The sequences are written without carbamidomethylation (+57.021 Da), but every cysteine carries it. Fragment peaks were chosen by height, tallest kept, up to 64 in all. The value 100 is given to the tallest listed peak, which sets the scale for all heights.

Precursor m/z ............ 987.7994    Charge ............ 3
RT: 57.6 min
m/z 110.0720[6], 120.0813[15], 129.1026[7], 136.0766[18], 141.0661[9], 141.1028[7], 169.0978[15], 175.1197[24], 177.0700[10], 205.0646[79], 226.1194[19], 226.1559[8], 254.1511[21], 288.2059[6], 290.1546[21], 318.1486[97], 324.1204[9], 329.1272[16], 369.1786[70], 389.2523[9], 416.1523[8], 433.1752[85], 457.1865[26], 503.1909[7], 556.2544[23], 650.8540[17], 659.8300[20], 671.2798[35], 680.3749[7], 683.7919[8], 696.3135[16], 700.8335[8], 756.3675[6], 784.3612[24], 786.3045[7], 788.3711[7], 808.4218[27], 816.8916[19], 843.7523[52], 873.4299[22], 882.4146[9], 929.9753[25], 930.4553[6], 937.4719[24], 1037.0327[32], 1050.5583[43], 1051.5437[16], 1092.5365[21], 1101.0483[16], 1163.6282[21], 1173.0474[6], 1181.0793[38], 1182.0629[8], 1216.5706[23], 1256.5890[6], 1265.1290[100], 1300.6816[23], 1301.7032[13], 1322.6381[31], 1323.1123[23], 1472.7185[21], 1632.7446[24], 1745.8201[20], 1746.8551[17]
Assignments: 175.12 -> y1, 288.21 -> y2, 389.25 -> y3, 680.37 -> y5, 808.42 -> y6, 937.47 -> y7, 1050.56 -> y8, 1163.63 -> y9, 1300.68 -> y10, 650.85 -> y10(2+), 816.89 -> y13(2+), 873.43 -> y14(2+), 929.98 -> y15(2+), 1037.03 -> y17(2+), 1101.05 -> y18(2+), 1181.08 -> y19(2+), 1216.57 -> y20(2+), 1265.13 -> y21(2+), 1322.64 -> y22(2+), 205.06 -> b2, 318.15 -> b3, 433.18 -> b4, 1092.54 -> y18-NH3(2+), 1256.59 -> y21-NH3(2+), 141.07 -> b2-CH4SO, 254.15 -> b3-CH4SO, 369.18 -> b4-CH4SO, 177.07 -> a2, 290.15 -> a3, 141.10 -> int(PA-CO), 169.10 -> int(PA), 329.13 -> int(PAC), 457.19 -> int(PACQ), 503.19 -> int(CQVD), 556.25 -> int(PACQV), 671.28 -> int(PACQVD), 110.07 -> immonium H, 136.08 -> immonium Y
Proposed peptide: M(ox)GLDPACQVDIICGDHLLEQYQTLR, probability 0.99
Modifications: oxidation on M1
Formula: C125H201N35O42S3
Explained intensity: 74%
From protein: Polycomb group RING finger protein 6 (PCGF6, Q9BYE7)
Taxon: Homo sapiens
Neutral mass: 2960.376 Da
Order taken from the database: M1-G2, V9-D10, C13-D15, Y21-Q22

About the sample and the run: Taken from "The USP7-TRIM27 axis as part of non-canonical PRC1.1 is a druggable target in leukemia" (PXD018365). Source organism: Homo sapiens. Conditions of this sample: strain: K562; genotype: expressing GFP-RING1B; treatment: vehicle (DMSO); extract: GFP-Trap pull-down. The digest was prepared with trypsin. The measurements used Q Exactive as the mass spectrometer and HCD for fragmentation.